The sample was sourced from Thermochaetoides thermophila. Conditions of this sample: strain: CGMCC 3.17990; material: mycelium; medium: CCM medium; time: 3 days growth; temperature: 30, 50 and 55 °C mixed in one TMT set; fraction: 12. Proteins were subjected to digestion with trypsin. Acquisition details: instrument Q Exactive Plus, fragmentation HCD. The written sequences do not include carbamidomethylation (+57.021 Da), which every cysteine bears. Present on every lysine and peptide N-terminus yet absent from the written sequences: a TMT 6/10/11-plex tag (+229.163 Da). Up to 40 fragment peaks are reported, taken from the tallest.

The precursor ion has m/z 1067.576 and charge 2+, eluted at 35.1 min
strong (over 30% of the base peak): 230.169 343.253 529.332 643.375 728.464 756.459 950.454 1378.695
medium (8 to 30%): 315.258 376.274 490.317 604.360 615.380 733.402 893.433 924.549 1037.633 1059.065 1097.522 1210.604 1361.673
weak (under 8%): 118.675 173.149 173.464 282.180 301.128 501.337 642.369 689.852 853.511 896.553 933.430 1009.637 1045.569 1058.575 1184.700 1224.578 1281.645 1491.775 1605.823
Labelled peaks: 230.169 (tag ion); 282.180 (internal LPA); 301.128 (internal WN); 315.258 (a1); 343.253 (b1); 376.274 (y1); 490.317 (y2); 501.337 (a2); 529.332 (b2); 604.360 (y3); 615.380 (a3); 643.375 (b3); 689.852 (y10++); 728.464 (a4); 733.402 (y4); 756.459 (b4); 853.511 (b5); 893.433 (y5); 896.553 (a6); 924.549 (b6); 933.430 (y6-NH3); 950.454 (y6); 1009.637 (a7); 1037.633 (b7); 1058.575 (parent-H2O++); 1059.065 (parent-NH3++); 1097.522 (y7); 1184.700 (b8); 1210.604 (y8); 1281.645 (y9); 1361.673 (y10-NH3); 1378.695 (y10); 1491.775 (y11); 1605.823 (y12)
Best match: LWNLPALFGCENNK
Confidence: 0.99
Competing matches: none in contention
Modifications: only the fixed ones
Theoretical neutral mass: 2133.1447 Da
Share of listed intensity explained: 97%
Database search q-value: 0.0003
Protein match: Pyruvate dehydrogenase E1 component subunit alpha, mitochondrial (CTHT_0069820, G0SHF3)
Location: 232-245
Protein's organism: Chaetomium thermophilum